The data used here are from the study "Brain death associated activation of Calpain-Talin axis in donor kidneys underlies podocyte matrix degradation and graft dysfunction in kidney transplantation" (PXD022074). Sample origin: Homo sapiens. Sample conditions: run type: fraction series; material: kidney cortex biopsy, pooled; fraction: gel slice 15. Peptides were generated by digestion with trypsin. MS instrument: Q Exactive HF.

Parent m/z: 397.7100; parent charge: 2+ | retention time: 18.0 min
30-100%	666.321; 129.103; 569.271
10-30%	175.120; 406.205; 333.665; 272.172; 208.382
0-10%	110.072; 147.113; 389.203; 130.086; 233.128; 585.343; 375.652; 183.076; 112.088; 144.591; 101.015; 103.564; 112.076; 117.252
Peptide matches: {"KPYGSSR": "99%"}
Mods: none; Formula: C34H55N11O11; Matched intensity: 60%; Measured neutral mass: 793.405 Da; Residues whose order the peaks leave open: G4-S6
Peak annotations:
- 112.088: imm R-NH3
- 175.120: y1
- 333.665: y6++
- 389.203: parent-NH3++
- 406.205: y4
- 569.271: y5
- 666.321: y6